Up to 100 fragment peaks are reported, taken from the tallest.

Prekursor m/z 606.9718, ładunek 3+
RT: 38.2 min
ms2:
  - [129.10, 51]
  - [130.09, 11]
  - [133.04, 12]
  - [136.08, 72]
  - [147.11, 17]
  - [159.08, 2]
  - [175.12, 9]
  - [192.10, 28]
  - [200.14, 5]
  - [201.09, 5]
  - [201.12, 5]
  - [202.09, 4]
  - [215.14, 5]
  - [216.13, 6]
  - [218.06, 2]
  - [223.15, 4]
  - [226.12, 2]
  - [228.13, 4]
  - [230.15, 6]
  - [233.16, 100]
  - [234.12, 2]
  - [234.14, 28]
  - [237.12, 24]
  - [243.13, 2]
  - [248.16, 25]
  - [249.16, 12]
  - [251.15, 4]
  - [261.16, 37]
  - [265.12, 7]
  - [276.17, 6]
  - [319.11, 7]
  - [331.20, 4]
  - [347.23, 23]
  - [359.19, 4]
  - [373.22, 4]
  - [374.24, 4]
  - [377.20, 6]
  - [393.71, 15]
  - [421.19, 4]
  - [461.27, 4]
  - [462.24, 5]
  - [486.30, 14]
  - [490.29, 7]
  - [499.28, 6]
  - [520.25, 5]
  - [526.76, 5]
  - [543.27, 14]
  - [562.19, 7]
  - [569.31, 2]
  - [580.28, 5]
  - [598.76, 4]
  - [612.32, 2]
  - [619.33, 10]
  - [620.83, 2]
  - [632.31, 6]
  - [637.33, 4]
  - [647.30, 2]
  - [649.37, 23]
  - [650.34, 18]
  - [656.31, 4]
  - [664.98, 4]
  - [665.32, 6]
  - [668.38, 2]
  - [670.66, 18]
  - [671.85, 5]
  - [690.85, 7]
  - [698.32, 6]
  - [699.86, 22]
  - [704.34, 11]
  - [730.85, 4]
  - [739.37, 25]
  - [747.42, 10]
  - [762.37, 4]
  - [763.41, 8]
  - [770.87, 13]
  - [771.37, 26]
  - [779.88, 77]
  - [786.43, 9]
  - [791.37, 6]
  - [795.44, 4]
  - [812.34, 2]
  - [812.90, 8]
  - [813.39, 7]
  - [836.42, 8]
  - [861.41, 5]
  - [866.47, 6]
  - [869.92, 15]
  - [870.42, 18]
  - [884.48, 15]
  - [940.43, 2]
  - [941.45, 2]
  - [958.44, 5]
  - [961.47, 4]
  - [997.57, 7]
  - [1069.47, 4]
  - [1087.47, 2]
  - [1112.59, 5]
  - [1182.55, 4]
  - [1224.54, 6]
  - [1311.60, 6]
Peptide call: FIC[Carbamidomethyl]GTQDIHKELETK, confident, 99%
Formula: C79H127N21O26S; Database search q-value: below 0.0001; Protein match: 2-amino-3-ketobutyrate coenzyme A ligase, mitochondrial (100121329, A0A7M7G9W3); Residues: 96-110; Organism: Nasonia vitripennis
Identified fragments: 147.11 is y1 +K | 248.16 is y2 +T | 377.20 is y3 +E | 490.29 is y4 +L | 619.33 is y5 +E | 747.42 is y6 +K | 884.48 is y7 +H | 997.57 is y8 +I | 499.28 is y8²⁺ | 1112.59 is y9 +D | 620.83 is y10²⁺ +Q | 699.86 is y12²⁺ +GT | 779.88 is y13²⁺ +C[Carbamidomethyl] | 520.25 is y13³⁺ | 836.42 is y14²⁺ +I | 261.16 is b2 +FI | 421.19 is b3 +C[Carbamidomethyl] | 665.32 is b11²⁺ | 129.10 is y1-H2O | 130.09 is y1-NH3 | 230.15 is y2-H2O | 359.19 is y3-H2O | 866.47 is y7-H2O | 612.32 is y10-NH3²⁺ | 690.85 is y12-H2O²⁺ | 770.87 is y13-H2O²⁺ | 771.37 is y13-NH3²⁺ | 1311.60 is b11-H2O | 656.31 is b11-H2O²⁺ | 233.16 is a2 | 159.08 is int(GT) | 215.14 is int(EL-CO) | 218.06 is int(C[Carbamidomethyl]G) | 223.15 is int(IH-CO) | 243.13 is int(EL) | 251.15 is int(IH) | 319.11 is int(C[Carbamidomethyl]GT) | 133.04 is imm. C(cam)

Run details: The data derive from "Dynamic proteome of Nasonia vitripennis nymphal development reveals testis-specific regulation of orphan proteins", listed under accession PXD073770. The origin of the sample is Nasonia vitripennis. Digestion of the proteins employed trypsin. Run on Q Exactive HF.